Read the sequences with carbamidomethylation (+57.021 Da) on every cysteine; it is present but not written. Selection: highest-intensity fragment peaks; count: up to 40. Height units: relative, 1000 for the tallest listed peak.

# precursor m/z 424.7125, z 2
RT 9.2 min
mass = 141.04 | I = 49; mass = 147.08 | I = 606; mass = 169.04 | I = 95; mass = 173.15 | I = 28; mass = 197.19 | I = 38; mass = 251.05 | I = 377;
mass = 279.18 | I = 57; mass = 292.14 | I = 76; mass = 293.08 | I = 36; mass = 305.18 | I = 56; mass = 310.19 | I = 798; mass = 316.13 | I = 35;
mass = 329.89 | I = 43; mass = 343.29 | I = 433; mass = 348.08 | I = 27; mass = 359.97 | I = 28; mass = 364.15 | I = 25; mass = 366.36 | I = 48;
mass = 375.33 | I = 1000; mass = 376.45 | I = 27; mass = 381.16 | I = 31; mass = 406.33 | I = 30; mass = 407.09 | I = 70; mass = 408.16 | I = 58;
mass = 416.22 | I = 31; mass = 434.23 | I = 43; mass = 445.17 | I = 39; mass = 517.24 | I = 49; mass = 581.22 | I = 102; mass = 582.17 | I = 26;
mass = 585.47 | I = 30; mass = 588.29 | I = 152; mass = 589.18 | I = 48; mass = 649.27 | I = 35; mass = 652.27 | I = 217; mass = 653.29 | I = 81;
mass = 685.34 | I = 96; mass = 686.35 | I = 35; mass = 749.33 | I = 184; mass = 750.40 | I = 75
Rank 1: VPAM(+15.99)ESAK
Est. probability: 99%
Chemical formula: C35H61N9O13S | Monoisotopic mass: 847.4110 Da | Mass error: -0.6 ppm | Explained intensity: 47% | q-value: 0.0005 | Species: Homo sapiens | Neutral mass: 847.410 Da | Order not shown by the fragments: S6-A7
Assigned peaks: 147.08 is y1, 169.04 is a2, 197.19 is b2, 305.18 is y3, 375.33 is y7 2+, 434.23 is y4, 581.22 is y5, 582.17 is y5 M+1, 652.27 is y6, 653.29 is y6 M+1, 749.33 is y7, 750.40 is y7 M+1

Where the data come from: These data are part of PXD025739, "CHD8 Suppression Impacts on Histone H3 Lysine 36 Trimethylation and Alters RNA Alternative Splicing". This one is from Homo sapiens. Sample details: strain: iPSC-derived neural progenitor line GM8330-8; material: nuclear fraction; treatment: CHD8 immunoprecipitation (antibody NB100-60417, N-terminal); extract: co-immunoprecipitate, in-gel trypsin digest. The proteins were cleaved with trypsin. Fragmentation by HCD; spectra measured on Orbitrap Fusion. Fragment m/z values are accurate only to about 0.5.